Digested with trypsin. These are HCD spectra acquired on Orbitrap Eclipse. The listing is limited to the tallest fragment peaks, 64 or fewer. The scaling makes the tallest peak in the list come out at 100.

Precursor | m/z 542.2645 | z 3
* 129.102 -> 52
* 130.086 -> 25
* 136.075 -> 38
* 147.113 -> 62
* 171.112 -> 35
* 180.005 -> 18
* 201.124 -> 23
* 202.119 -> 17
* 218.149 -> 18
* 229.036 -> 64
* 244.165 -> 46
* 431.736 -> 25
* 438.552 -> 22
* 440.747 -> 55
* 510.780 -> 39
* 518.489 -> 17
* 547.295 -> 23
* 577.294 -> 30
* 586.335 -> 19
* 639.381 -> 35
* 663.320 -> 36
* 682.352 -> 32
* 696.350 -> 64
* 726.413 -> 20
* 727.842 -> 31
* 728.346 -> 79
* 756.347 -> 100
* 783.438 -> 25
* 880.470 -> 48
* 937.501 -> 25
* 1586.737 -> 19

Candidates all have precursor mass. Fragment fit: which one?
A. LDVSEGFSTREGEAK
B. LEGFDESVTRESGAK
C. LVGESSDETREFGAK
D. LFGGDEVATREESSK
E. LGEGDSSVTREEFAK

E - LGEGDSSVTREEFAK.

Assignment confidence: secure, 99%
Explained peaks: 147.113 -> y1; 218.149 -> y2; 577.294 -> y10²⁺; 663.320 -> y12²⁺; 727.842 -> y13²⁺; 756.347 -> y14²⁺; 171.112 -> b2; 129.102 -> y1-H2O; 130.086 -> y1-NH3; 201.124 -> y2-NH3